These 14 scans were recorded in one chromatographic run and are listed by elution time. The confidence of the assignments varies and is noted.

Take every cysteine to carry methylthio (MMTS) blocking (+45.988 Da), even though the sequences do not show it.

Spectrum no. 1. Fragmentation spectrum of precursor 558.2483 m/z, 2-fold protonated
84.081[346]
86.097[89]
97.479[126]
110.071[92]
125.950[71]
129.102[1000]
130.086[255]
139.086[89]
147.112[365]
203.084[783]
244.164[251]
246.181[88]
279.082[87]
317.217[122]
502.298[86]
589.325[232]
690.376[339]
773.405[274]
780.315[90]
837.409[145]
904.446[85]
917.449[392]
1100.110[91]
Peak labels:
147.112  y1+ +K
246.181  y2+ +V
317.217  y3+ +A
502.298  y5+ +GQ
589.325  y6+ +S
690.376  y7+ +T
837.409  y8+ +M(ox)
279.082  b2+ +M(ox)M
129.102  y1-H2O+
130.086  y1-NH3+
904.446  y9-CH4SO+
84.081  imm K-NH3
Leading candidate: M(ox)MM(ox)TSGQAVK
Conf.: 50%
Other possibilities: MM(ox)M(ox)TSGQAVK - 45%
These differ only in where the modification sits.
Measured neutral mass: 1114.482 Da

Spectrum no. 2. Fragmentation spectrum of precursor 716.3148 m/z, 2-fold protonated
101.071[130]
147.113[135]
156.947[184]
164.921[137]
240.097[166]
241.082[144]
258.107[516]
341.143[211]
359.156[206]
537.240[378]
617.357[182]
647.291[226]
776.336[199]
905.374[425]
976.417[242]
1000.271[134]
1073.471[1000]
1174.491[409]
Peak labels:
147.113  y1+ +K
647.291  y6+
776.336  y7+ +E
905.374  y8+ +E
976.417  y9+ +A
1073.471  y10+ +P
537.240  y10++
258.107  b2+ +QE
359.156  b3+ +T
240.097  b2-H2O+
241.082  b2-NH3+
341.143  b3-H2O+
101.071  a1+
Leading candidate: QETPAEEGEQGEK
Conf.: 99%
Modified residues: none
Formula: C57H90N16O27
Error: -0.8 ppm
Bond coverage: 7 of 12
Organism: Saccharomyces cerevisiae
Measured neutral mass: 1430.615 Da

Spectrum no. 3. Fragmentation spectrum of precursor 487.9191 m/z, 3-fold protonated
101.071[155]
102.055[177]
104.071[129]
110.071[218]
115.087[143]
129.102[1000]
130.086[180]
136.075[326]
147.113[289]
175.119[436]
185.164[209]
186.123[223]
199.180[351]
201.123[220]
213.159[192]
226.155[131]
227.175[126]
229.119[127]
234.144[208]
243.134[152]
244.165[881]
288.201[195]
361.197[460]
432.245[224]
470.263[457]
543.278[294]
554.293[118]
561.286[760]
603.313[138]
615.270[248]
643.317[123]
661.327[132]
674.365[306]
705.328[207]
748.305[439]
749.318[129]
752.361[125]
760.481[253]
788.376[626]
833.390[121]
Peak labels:
147.113  y1+ +K
244.165  y2+ +P
432.245  y4+ +ST
561.286  y5+ +E
674.365  y6+ +I
788.376  b8+
129.102  y1-H2O+
130.086  y1-NH3+
226.155  y2-H2O+
543.278  y5-H2O+
554.293  b6-H2O+
102.055  imm E
Leading candidate: KIEGGSTDIESTPK
Conf.: 90%
Modified residues: none
Formula: C61H104N16O25
Error: -0.3 ppm
Bond coverage: 5 of 13
Organism: Saccharomyces cerevisiae
Measured neutral mass: 1460.735 Da

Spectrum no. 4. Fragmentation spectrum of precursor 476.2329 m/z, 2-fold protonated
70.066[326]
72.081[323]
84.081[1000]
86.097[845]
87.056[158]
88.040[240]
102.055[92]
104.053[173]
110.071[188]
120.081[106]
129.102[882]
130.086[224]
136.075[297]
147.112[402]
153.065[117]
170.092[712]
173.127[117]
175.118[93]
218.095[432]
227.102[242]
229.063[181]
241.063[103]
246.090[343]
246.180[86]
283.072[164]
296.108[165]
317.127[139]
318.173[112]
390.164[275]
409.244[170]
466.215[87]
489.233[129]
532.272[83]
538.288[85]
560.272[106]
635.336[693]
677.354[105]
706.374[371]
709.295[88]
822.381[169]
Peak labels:
147.112  y1+ +K
246.180  y2+ +V
409.244  y3+ +Y
538.288  y4+ +E
635.336  y5+ +P
318.173  y5++
706.374  y6+ +A
246.090  b2+ +NM
317.127  b3+ +A
129.102  y1-H2O+
130.086  y1-NH3+
229.063  b2-NH3+
87.056  a1+
218.095  a2+
227.102  internal PE
390.164  internal PEY
489.233  internal PEYV
70.066  imm P
72.081  imm V
84.081  imm K-NH3
102.055  imm E
104.053  imm M
136.075  imm Y
Leading candidate: NMAPEYVK
Conf.: 99%
Modified residues: none
Formula: C42H66N10O13S
Error: -2.0 ppm
Bond coverage: 6 of 7
Organism: Saccharomyces cerevisiae
Measured neutral mass: 950.451 Da

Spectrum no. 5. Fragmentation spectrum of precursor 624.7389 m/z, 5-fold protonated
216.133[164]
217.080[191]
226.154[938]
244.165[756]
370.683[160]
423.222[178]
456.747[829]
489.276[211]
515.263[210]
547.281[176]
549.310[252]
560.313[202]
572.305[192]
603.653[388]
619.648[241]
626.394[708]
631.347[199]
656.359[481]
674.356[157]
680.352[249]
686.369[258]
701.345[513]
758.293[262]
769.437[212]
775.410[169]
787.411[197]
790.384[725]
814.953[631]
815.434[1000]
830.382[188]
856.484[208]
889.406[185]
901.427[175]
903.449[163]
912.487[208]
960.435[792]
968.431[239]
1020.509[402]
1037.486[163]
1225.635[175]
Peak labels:
244.165  y2+ +PK
572.305  y5+ +AEQ
701.345  y6+ +E
830.382  y7+ +E
901.427  y8+ +A
515.263  y9++ +K
1225.635  y11+ +PV
680.352  y18+++
216.133  b2+ +KS
656.359  b6+
769.437  b7+ +I
856.484  b8+ +S
226.154  y2-H2O+
Leading candidate: KSEPTIISPKPFSKPQEPVKAEEAEQPK
Conf.: 90%
Modified residues: none
Formula: C140H227N35O45
Error: +1.0 ppm
Bond coverage: 12 of 27
Organism: Saccharomyces cerevisiae
Measured neutral mass: 3118.658 Da

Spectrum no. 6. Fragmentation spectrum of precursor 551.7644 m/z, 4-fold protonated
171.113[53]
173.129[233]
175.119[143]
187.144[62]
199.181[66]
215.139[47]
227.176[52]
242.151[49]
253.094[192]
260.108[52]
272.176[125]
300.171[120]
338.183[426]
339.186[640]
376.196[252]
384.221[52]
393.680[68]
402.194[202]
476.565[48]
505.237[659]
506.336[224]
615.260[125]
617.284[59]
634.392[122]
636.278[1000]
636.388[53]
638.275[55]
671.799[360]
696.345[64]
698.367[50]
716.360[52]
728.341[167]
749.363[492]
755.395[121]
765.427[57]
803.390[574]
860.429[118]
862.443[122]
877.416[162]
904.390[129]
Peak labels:
175.119  y1+ +R
376.196  y3+ +NS
505.237  y4+ +E
636.278  y5+ +M
749.363  y6+ +L
862.443  y7+ +L
253.094  b2+ +HD
615.260  b10++
671.799  b11++ +I
728.341  b12++ +L
199.181  internal IL-CO
227.176  internal IL
Leading candidate: HDM(ox)KEAEKDEILLMENSR
Conf.: 90%
Modified residues: oxidation on M3
Formula: C90H150N26O34S2
Error: +1.6 ppm
Bond coverage: 8 of 17
Organism: Saccharomyces cerevisiae
Measured neutral mass: 2203.028 Da

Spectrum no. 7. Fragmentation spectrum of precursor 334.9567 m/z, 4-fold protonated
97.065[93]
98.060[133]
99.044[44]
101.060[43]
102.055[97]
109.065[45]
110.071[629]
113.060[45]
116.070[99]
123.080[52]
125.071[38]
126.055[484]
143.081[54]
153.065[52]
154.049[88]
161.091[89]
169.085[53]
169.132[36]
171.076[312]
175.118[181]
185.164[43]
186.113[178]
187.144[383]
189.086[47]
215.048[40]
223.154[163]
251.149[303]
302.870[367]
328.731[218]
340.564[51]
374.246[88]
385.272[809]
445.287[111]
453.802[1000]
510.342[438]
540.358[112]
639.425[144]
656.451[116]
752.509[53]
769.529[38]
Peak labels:
175.118  y1+ +R
656.451  y5+
328.731  y5++
769.529  y6+ +L
385.272  y6++
453.802  y7++ +H
302.870  y7+++
510.342  y8++ +L
340.564  y8+++
374.246  y9+++ +T
540.358  y4-NH3+
639.425  y5-NH3+
752.509  y6-NH3+
445.287  y7-NH3++
102.055  a1+
189.086  a2+
223.154  internal LH-CO
251.149  internal LH
110.071  imm H
Leading candidate: ESTLHLVLRLR
Conf.: 99%
Modified residues: none
Formula: C59H105N19O16
Error: -0.7 ppm
Bond coverage: 6 of 10
Measured neutral mass: 1335.798 Da

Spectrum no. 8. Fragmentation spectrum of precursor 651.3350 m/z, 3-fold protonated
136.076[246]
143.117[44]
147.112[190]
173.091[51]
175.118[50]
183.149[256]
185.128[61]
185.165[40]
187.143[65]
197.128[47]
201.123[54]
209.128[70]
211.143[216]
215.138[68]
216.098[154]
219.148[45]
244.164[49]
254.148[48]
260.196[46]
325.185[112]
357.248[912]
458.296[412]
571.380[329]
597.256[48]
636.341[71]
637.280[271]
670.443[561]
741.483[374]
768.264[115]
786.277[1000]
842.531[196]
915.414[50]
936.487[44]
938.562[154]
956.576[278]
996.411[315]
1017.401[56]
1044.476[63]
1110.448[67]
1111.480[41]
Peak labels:
147.112  y1+ +K
260.196  y2+ +L
357.248  y3+ +P
458.296  y4+ +T
571.380  y5+ +I
670.443  y6+ +V
741.483  y7+ +A
842.531  y8+ +T
956.576  y9+ +N
637.280  b5+
786.277  b6+ +C
996.411  b8+ +PL
1110.448  b9+ +N
938.562  y9-H2O+
768.264  b6-H2O+
173.091  internal TA
183.149  internal PL-CO
187.143  internal IT-CO
197.128  internal IT-H2O
211.143  internal PL
215.138  internal IT
216.098  internal NT
325.185  internal PLN
136.076  imm Y
Leading candidate: KYETDCPLNTAVITPLK
Conf.: 99%
Modified residues: only the fixed ones
Formula: C86H142N20O27S2
Error: +1.9 ppm
Bond coverage: 11 of 16
Organism: Saccharomyces cerevisiae
Measured neutral mass: 1950.983 Da

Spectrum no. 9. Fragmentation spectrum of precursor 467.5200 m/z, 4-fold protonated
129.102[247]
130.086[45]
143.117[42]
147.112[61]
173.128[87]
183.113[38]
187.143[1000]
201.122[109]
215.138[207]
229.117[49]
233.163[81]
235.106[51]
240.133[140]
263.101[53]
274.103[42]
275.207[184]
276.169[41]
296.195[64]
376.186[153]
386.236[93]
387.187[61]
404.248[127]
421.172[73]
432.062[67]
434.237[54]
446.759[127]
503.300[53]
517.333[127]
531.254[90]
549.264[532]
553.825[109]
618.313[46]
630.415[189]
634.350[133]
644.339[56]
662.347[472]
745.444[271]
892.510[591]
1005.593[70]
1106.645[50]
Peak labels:
147.112  y1+ +K
275.207  y2+ +K
404.248  y3+ +E
517.333  y4+ +I
630.415  y5+ +L
745.444  y6+ +D
892.510  y7+ +F
446.759  y7++
1005.593  y8+ +L
503.300  y8++
1106.645  y9+ +T
553.825  y9++
276.169  b2+ +KF
434.237  b4+ +SA
549.264  b5+ +D
662.347  b6+ +I
129.102  y1-H2O+
130.086  y1-NH3+
386.236  y3-H2O+
531.254  b5-H2O+
644.339  b6-H2O+
634.350  a6+
173.128  internal VT-CO
183.113  internal VT-H2O
187.143  internal TL-CO
201.122  internal VT
215.138  internal TL
229.117  internal DI
235.106  internal FS
263.101  internal FD
274.103  internal SAD
376.186  internal LFD
387.187  internal SADI
421.172  internal FSAD
Leading candidate: KFSADIVTLFDLIEKK
Conf.: 99%
Modified residues: none
Formula: C88H143N19O25
Error: +0.3 ppm
Bond coverage: 13 of 15
Organism: Saccharomyces cerevisiae
Measured neutral mass: 1866.051 Da

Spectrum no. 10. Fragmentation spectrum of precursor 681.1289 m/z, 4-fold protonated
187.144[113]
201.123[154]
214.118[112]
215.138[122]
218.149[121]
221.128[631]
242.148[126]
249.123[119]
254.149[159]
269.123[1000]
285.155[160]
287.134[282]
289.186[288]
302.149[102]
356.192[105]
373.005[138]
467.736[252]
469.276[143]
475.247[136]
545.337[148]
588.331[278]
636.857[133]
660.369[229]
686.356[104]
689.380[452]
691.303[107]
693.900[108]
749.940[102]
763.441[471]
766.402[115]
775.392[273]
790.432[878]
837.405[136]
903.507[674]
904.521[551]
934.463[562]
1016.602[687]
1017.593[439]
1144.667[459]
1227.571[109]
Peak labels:
218.149  y2+ +AK
289.186  y3+ +A
475.247  y5+ +AD
588.331  y6+ +I
689.380  y7+ +T
790.432  y8+ +T
903.507  y9+ +L
1016.602  y10+ +L
1144.667  y21++
763.441  y21+++
287.134  b3+ +NAT
201.123  y2-NH3+
269.123  b3-H2O+
187.144  internal LT-CO
215.138  internal LT
221.128  internal TF-CO
242.148  internal LQ
249.123  internal TF
254.149  internal PGV
285.155  internal GVQ
302.149  internal FPG
Leading candidate: NATFPGVQM(ox)KFVLQKLLTTIADAAK
Conf.: 90%
Modified residues: oxidation on M9
Formula: C124H205N31O35S
Error: -2.6 ppm
Bond coverage: 10 of 24
Organism: Saccharomyces cerevisiae
Measured neutral mass: 2720.486 Da

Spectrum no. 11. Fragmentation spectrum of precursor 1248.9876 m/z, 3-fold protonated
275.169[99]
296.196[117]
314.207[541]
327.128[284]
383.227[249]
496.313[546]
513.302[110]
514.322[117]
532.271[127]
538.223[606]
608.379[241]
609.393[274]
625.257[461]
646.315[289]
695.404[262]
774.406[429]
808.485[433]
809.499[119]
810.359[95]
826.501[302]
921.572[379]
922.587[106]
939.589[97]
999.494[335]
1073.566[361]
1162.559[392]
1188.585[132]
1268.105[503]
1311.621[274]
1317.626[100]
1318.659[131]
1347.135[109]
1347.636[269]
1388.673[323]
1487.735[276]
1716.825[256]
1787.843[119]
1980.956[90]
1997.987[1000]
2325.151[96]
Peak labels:
275.169  y3+ +GAK
532.271  y5+ +EQ
646.315  y6+ +N
774.406  y7+ +K
1073.566  y9+ +WI
1188.585  y10+ +D
1317.626  y11+ +E
1388.673  y12+ +A
1487.735  y13+ +V
1716.825  y15+ +ND
1787.843  y16+ +A
1997.987  y18+ +PL
999.494  y18++
1162.559  y21++ +PND
1268.105  y23++ +PN
1311.621  y24++ +S
1347.135  y25++ +A
314.207  b3+ +TVL
514.322  b5+ +LS
826.501  b8+ +IQA
939.589  b9+ +L
1980.956  y18-NH3+
296.196  b3-H2O+
496.313  b5-H2O+
609.393  b6-H2O+
808.485  b8-H2O+
921.572  b9-H2O+
327.128  internal PND
538.223  internal PNPND
1347.636  y25++ isotope
Leading candidate: TVLLSIQALLASPNPNDPLANDVAEDWIKNEQGAK
Conf.: 99%
Modified residues: none
Formula: C165H266N44O55
Error: +1.1 ppm
Bond coverage: 20 of 34
Organism: Saccharomyces cerevisiae
Measured neutral mass: 3743.941 Da

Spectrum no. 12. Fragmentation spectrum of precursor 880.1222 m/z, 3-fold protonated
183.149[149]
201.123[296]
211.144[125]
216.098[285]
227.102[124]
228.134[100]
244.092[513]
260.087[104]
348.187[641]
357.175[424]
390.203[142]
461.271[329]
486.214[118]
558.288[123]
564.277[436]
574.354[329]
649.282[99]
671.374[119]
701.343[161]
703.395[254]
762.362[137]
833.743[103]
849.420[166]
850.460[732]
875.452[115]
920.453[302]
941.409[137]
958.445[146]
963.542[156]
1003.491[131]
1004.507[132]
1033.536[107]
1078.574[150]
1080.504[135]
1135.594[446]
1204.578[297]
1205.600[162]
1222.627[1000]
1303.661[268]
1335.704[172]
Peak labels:
348.187  y3+ +NSK
461.271  y4+ +I
574.354  y5+ +L
703.395  y6+ +E
850.460  y7+ +F
963.542  y8+ +I
1078.574  y9+ +D
1135.594  y10+ +G
1222.627  y11+ +S
1335.704  y12+ +I
244.092  b2+ +NE
357.175  b3+ +L
486.214  b4+ +E
1204.578  b10+
1303.661  b11+ +V
1205.600  y11-NH3+
216.098  a2+
201.123  internal IS
228.134  internal IN
260.087  internal SGD
390.203  internal LEF
Leading candidate: NELEFLKESNVISGDIFELINSK
Conf.: 99%
Modified residues: none
Formula: C118H188N28O40
Error: -3.4 ppm
Bond coverage: 14 of 22
Organism: Saccharomyces cerevisiae
Measured neutral mass: 2637.345 Da

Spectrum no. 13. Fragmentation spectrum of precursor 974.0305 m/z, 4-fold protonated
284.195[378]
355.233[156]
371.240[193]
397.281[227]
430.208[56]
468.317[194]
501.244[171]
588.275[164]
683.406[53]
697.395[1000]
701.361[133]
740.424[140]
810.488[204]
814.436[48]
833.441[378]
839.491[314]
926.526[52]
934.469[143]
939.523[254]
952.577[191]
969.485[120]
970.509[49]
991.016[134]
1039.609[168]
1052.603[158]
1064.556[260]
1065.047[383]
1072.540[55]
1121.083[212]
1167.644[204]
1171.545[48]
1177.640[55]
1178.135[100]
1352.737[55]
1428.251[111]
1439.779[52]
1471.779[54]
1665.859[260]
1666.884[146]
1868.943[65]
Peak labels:
371.240  y3+ +PVR
697.395  y6+ +PTQ
810.488  y7+ +L
939.523  y8+ +E
1052.603  y9+ +I
1167.644  y10+ +D
1352.737  y12+ +GK
1439.779  y13+ +S
1665.859  y15+ +PE
833.441  y15++
934.469  y17++ +SD
991.016  y18++ +L
1064.556  y19++ +F
1121.083  y20++ +L
1177.640  y21++ +L
284.195  b3+ +AVI
397.281  b4+ +I
468.317  b5+ +A
683.406  b7+ +SQ
740.424  b8+ +G
839.491  b9+ +V
952.577  b10+ +L
1039.609  b11+ +S
430.208  internal PAFN
501.244  internal PAFNA
1178.135  y21++ isotope
Leading candidate: AVIIASQGVLSPAFNALLFLSDPESGKDIELPTQPVR
Conf.: 99%
Modified residues: none
Formula: C177H286N44O54
Error: -1.5 ppm
Bond coverage: 22 of 36
Organism: Saccharomyces cerevisiae
Measured neutral mass: 3892.093 Da

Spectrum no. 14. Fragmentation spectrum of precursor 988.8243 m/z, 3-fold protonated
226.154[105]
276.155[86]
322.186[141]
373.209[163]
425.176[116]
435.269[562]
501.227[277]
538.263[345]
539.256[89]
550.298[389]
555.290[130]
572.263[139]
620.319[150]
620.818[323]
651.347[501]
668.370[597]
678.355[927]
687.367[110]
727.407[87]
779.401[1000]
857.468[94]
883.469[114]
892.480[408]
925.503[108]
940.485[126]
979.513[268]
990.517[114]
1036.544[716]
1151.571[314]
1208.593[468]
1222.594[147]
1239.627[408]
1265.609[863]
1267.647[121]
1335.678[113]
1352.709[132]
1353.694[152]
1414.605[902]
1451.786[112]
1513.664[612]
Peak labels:
322.186  y2+ +FR
435.269  y3+ +L
550.298  y4+ +D
678.355  y6+ +GA
779.401  y7+ +T
892.480  y8+ +L
979.513  y9+ +S
1036.544  y10+ +G
1151.571  y11+ +D
1208.593  y12+ +G
1265.609  y13+ +G
1414.605  y14+ +C
1513.664  y15+ +V
555.290  b6+
668.370  b7+ +I
883.469  b9+ +SQ
940.485  b10+ +G
1239.627  b13+ +IDA
1352.709  b14+ +L
1451.786  b15+ +V
425.176  b5-NH3+
538.263  b6-NH3+
651.347  b7-NH3+
1222.594  b13-NH3+
1335.678  b14-NH3+
Leading candidate: QAAGNLISQGIDALVVCGGDGSLTGADLFR
Conf.: 99%
Modified residues: only the fixed ones
Formula: C125H206N36O43S2
Error: +1.0 ppm
Bond coverage: 19 of 29
Organism: Saccharomyces cerevisiae
Measured neutral mass: 2963.451 Da

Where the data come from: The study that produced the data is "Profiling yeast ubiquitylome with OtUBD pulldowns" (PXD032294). Sample species: Saccharomyces cerevisiae. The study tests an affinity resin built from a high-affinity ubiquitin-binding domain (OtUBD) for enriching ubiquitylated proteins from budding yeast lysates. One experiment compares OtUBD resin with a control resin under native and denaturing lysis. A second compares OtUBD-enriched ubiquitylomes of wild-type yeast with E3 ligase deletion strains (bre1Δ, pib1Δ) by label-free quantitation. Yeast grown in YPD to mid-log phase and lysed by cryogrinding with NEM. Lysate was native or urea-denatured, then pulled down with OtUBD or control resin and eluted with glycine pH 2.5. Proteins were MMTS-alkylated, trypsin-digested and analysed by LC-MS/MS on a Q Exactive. The sample: material: whole cell lysate, affinity pulldown eluate; medium: YPD; time: mid-exponential phase. The digesting enzyme was trypsin. Measurements were performed with Q Exactive as the instrument.